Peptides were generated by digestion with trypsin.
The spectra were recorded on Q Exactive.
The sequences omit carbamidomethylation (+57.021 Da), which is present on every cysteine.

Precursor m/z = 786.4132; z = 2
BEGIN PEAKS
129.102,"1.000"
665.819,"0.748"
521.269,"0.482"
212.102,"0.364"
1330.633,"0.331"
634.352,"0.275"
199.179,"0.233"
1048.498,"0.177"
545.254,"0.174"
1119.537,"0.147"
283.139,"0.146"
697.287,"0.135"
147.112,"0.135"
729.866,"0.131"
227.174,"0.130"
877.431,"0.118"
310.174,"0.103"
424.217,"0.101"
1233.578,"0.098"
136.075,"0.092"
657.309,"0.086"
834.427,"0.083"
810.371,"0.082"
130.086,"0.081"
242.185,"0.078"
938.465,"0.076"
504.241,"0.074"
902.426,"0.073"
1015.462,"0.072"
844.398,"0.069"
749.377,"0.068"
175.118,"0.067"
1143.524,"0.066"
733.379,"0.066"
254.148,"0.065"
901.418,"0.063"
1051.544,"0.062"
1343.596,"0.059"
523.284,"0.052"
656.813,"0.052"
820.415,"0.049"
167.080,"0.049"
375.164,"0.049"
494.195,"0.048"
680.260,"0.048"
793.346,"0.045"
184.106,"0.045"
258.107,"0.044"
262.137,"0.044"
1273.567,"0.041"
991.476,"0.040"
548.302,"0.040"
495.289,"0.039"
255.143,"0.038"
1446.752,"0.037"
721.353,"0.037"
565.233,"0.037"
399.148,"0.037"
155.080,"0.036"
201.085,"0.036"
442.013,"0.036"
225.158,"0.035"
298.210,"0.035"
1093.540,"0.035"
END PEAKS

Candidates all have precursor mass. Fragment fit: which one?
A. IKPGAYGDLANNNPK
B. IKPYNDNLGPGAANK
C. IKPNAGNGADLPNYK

Option C: IKPNAGNGADLPNYK. In terms of matched b and y ions, the counts are 6 for A, 6 for B and 18 for C.

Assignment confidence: 0.99
Matched peaks: 129.102 (y1-H2O), 130.086 (y1-NH3), 136.075 (immonium Y), 147.112 (y1), 184.106 (internal-PN-CO), 212.102 (internal-PN), 225.158 (b2-NH3), 242.185 (b2), 283.139 (internal-PNA), 310.174 (y2), 375.164 (internal-PNY), 424.217 (y3), 504.241 (y4-NH3), 521.269 (y4), 634.352 (y5), 656.813 (y13-H2O 2+), 657.309 (y13-NH3 2+), 665.819 (y13 2+), 721.353 (y14-NH3 2+), 729.866 (y14 2+), 749.377 (y6), 820.415 (y7), 877.431 (y8), 938.465 (b10), 991.476 (y9), 1048.498 (y10), 1051.544 (b11), 1119.537 (y11), 1233.578 (y12), 1330.633 (y13)
Probable second peptide in the scan: IIAEGANGPTTPDADK/2 at m/z 785.39, with 227.174 (b2), 262.137 (y2), 298.210 (b3), 545.254 (y5), 844.398 (y8), 901.418 (y9), 1015.462 (y10), 1143.524 (y12), 1343.596 (y14)